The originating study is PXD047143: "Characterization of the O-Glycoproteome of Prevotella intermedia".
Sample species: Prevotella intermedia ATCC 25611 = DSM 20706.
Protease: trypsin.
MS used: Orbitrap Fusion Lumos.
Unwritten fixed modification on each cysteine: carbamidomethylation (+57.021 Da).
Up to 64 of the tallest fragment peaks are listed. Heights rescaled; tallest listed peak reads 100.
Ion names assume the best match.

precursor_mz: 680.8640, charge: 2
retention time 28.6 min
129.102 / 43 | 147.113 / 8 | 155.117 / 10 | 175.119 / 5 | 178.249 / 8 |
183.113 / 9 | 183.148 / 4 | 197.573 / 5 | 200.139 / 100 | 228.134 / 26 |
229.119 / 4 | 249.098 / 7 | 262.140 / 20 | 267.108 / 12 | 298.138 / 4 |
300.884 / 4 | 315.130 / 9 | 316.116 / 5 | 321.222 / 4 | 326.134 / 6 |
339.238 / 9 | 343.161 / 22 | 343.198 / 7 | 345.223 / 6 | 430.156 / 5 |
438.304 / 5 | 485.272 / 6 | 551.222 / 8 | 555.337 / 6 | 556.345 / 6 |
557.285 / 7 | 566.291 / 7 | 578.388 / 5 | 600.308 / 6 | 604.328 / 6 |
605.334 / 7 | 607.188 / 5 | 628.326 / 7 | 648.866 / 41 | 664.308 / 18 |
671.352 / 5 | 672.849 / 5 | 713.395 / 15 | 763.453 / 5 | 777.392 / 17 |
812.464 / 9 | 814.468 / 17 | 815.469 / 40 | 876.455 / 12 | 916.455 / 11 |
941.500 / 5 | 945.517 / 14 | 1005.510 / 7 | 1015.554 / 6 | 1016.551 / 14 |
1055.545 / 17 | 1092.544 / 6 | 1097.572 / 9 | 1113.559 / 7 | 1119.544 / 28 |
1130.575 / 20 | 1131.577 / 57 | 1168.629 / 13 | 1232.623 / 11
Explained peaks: y1 175.119 | y4 551.222 | y5 664.308 | y6 777.392 | y7 876.455 | y8 1005.510 | y9 1119.544 | y10 1232.623 | b4 485.272 | y5-64 600.308 | y6-64 713.395 | y7-64 812.464 | y8-64 941.500 | y10-64 1168.629 | b9-17 1055.545 | parent-64^2 648.866
Possible identities:
- KLNEVILDM(ox)NR (0.99)
PTMs: oxidation on M9 | Elemental formula: C57H101N17O19S | Intensity explained: 26% | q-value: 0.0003 | Observed mass: 1359.713 Da | Stretches of unproven order: D8-N10